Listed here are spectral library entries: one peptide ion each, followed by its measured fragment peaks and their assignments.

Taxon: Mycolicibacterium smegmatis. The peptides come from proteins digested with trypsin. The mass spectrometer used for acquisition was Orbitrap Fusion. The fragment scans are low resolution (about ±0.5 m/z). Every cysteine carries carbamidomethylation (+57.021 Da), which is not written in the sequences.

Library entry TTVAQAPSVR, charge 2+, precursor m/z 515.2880
223.1 100
728.5 46 <y7>
171.1 41
778.4 27
827.5 23 <y8>
458.2 23 <y4>
185.1 23 <b2-H2O>
665.3 21
657.4 20 <y6>
830.4 18
251.1 18
175.1 17 <y1 or a2>
529.3 16 <y5>
136.1 16
284.1 16 <b3-H2O>
779.4 15
203.1 15 <b2>
224.1 14
666.3 14
130.1 12
349.2 11
831.4 11
530.3 10
441.3 10 <y4-NH3>
178.1 9
564.4 8
346.1 8
199.1 8
729.5 8 <y7 isotope>
230.1 7
299.2 7
147.1 7
450.2 7
157.0 6
760.4 6
129.2 6
200.1 5
173.3 5
639.4 5 <y6-H2O>
400.3 5
Confidence in the match: near certain

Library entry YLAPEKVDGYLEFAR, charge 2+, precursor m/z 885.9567
712.5 100 <y12++>
717.4 94
199.2 83
855.4 82 <y7>
129.1 72
249.2 71 <a2>
816.5 69
1069.6 65 <y9>
277.2 64 <b2>
970.5 63 <y8>
748.1 61 <y13++>
618.3 60 <y5-NH3>
319.3 54
227.2 52
175.1 46 <y1>
136.1 46
599.5 42 <y10++>
355.3 38
159.1 37
240.1 35
185.2 34
262.2 33
454.4 31
581.6 29
216.2 29
1070.6 28 <y9 isotope>
213.1 27
1197.7 26 <y10>
473.5 25
664.0 25 <y11++>
854.0 25
276.3 25
745.2 24
739.1 24 <y13-H2O++>
531.2 24
217.2 24
917.5 24
848.3 24
130.0 23
393.1 23 <y3>
Confidence in the match: near certain